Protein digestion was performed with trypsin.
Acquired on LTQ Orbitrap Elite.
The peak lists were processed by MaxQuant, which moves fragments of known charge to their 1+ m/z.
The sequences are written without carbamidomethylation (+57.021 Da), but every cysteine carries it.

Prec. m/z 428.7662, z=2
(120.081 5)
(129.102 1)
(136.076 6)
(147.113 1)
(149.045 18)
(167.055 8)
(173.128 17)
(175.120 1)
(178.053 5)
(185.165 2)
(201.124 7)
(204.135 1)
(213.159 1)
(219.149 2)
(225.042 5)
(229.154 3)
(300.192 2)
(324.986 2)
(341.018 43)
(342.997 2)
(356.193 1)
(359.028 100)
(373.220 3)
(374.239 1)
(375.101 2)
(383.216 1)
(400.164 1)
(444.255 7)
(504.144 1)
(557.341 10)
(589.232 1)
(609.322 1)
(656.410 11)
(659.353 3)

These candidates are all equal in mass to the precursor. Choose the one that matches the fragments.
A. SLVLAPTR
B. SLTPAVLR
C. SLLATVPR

The peptide is SLVLAPTR (A). Matched ions (b and y): 7 for A, 3 for B and 3 for C.

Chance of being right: 0.98
Marked peaks:
173.128: a2
175.120: y1
201.124: b2
300.192: b3
356.193: y3-NH3
373.220: y3
444.255: y4
557.341: y5
656.410: y6